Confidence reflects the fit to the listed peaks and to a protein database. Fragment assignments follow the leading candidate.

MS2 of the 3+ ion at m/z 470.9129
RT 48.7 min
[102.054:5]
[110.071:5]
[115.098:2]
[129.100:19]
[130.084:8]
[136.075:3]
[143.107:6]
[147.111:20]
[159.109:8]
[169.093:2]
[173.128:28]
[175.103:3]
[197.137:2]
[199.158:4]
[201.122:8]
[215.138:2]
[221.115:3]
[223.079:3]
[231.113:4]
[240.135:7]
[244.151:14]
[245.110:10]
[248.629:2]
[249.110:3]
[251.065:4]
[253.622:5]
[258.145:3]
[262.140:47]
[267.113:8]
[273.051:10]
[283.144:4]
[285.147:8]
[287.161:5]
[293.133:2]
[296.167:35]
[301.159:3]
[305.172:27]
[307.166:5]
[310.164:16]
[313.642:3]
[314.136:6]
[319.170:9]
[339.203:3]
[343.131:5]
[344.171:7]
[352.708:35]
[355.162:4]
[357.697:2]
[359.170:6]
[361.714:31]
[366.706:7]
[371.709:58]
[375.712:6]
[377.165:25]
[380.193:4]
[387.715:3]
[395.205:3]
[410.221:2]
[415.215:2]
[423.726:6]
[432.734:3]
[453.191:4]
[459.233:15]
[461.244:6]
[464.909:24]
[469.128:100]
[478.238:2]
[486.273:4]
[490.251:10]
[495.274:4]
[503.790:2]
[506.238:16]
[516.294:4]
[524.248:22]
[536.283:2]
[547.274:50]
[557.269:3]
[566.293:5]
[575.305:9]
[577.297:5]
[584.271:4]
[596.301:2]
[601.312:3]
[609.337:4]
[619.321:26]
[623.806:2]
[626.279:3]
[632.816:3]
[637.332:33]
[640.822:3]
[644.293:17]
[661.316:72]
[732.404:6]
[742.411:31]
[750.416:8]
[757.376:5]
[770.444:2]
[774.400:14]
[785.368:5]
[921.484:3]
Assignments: 147.111 [y1], 262.140 [y2], 377.165 [y3], 490.251 [y4], 547.274 [y5], 661.316 [y6], 774.400 [y7], 577.297 [y10^2+], 258.145 [b2], 395.205 [b3], 524.248 [b4], 637.332 [b5], 319.170 [b5^2+], 750.416 [b6], 375.712 [b6^2+], 432.734 [b7^2+], 921.484 [b8], 461.244 [b8^2+], 575.305 [b10^2+], 632.816 [b11^2+], 130.084 [y1-NH3], 644.293 [y6-NH3], 757.376 [y7-NH3], 240.135 [b2-H2O], 506.238 [b4-H2O], 253.622 [b4-H2O^2+], 619.321 [b5-H2O], 310.164 [b5-H2O^2+], 732.404 [b6-H2O], 366.706 [b6-H2O^2+], 423.726 [b7-H2O^2+], 566.293 [b10-H2O^2+], 623.806 [b11-H2O^2+], 102.054 [a1], 609.337 [a5], 464.909 [p-H2O^3+], 380.193 [int HEI], 110.071 [immonium H]
Top candidate: EKHEIINGLDDK [very strong, 99%]
Chemical formula: C60H99N17O22
Calculated monoisotopic mass: 1409.7151 Da
Matched intensity: 47%
Bonds covered: 10 of 11
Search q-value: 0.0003
Residues the ladder does not order: E1-K2

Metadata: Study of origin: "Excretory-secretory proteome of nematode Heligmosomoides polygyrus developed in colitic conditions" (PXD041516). Derived from Heligmosomoides polygyrus bakeri. Recorded for this sample: material: excretory-secretory products; time: L4 stage (6 days post infection). Digestion: trypsin. Run on LTQ Orbitrap Elite.